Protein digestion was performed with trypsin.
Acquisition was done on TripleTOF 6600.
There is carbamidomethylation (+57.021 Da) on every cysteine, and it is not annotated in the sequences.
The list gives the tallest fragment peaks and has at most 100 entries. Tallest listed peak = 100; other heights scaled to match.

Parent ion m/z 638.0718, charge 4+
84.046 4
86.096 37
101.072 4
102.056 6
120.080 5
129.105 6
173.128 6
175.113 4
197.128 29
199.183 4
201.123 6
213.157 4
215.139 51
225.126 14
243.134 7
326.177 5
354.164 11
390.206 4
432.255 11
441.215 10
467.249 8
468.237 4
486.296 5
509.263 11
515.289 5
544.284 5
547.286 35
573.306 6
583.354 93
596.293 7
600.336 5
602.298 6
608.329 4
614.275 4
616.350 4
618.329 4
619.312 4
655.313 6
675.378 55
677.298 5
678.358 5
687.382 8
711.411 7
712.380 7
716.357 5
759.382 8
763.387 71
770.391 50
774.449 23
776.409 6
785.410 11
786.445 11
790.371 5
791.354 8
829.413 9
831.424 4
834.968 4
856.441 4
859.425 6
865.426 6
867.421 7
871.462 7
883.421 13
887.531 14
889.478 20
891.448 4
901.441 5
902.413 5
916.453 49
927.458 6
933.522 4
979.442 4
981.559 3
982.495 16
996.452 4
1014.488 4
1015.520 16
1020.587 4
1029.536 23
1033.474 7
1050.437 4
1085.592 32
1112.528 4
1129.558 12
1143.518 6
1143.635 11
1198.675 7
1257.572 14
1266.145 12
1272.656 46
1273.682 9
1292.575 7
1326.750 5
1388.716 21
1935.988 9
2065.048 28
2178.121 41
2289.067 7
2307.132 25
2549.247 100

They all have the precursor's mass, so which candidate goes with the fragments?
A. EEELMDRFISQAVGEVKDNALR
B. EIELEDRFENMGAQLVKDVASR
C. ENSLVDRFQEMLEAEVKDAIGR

Option: B; peptide: EIELEDRFENMGAQLVKDVASR.

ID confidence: 0.99
Labelled peaks:
m/z 432.255: y4
m/z 547.286: y5
m/z 675.378: y6
m/z 774.449: y7
m/z 887.531: y8
m/z 1143.635: y11
m/z 1388.716: y13
m/z 759.382: y14(2+)
m/z 1935.988: y17
m/z 2065.048: y18
m/z 2178.121: y19
m/z 2307.132: y20
m/z 243.134: b2
m/z 763.387: b20(3+)
m/z 225.126: b2-H2O
m/z 354.164: b3-H2O
m/z 467.249: b4-H2O
m/z 596.293: b5-H2O
m/z 867.421: b7-H2O
m/z 1014.488: b8-H2O
m/z 1143.518: b9-H2O
m/z 1257.572: b10-H2O
m/z 102.056: a1
m/z 215.139: a2
m/z 86.096: immonium L/I
m/z 101.072: immonium Q
m/z 120.080: immonium F